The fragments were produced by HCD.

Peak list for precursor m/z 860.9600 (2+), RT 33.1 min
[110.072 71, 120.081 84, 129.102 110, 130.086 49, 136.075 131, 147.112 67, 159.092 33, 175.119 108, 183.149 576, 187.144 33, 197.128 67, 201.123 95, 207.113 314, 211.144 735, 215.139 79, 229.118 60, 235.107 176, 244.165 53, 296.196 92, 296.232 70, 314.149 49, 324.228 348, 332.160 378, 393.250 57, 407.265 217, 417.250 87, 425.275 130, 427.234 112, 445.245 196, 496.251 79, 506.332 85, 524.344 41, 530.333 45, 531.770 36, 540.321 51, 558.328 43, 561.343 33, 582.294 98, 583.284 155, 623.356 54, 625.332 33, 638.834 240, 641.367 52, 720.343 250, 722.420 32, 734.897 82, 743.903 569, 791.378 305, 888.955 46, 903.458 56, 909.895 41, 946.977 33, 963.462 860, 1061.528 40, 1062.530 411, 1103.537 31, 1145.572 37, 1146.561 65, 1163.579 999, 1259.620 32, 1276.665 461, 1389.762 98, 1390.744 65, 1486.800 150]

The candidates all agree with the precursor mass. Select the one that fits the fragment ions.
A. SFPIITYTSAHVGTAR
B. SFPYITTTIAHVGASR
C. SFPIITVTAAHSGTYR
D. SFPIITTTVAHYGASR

Option C: SFPIITVTAAHSGTYR. The b and y ions that match come to 14 for A, 6 for B, 18 for C and 14 for D.

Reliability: fairly high
Peak labels: [(1163.579, "y11"), (963.462, "y9"), (211.144, "internal PI"), (183.149, "internal PI-CO"), (743.903, "y14²⁺"), (1276.665, "y12"), (1062.530, "y10"), (332.160, "b3"), (324.228, "internal PII"), (207.113, "a2"), (791.378, "y7"), (720.343, "y6"), (638.834, "y12²⁺"), (445.245, "b4"), (235.107, "b2"), (583.284, "y5"), (1486.800, "y14"), (136.075, "Imm-Y"), (425.275, "internal PIIT"), (427.234, "b4-H2O"), (175.119, "y1"), (582.294, "y11²⁺"), (201.123, "internal TV"), (417.250, "a4"), (120.081, "Imm-F"), (734.897, "y14-H2O²⁺"), (496.251, "y4"), (215.139, "internal IT"), (110.072, "Imm-H"), (197.128, "internal IT-H2O"), (1146.561, "y11-NH3"), (641.367, "b6-H2O"), (540.321, "b5-H2O"), (314.149, "b3-H2O"), (530.333, "a5"), (558.328, "b5"), (524.344, "internal PIITV"), (1145.572, "y11-H2O"), (531.770, "y10²⁺"), (187.144, "internal IT-CO")]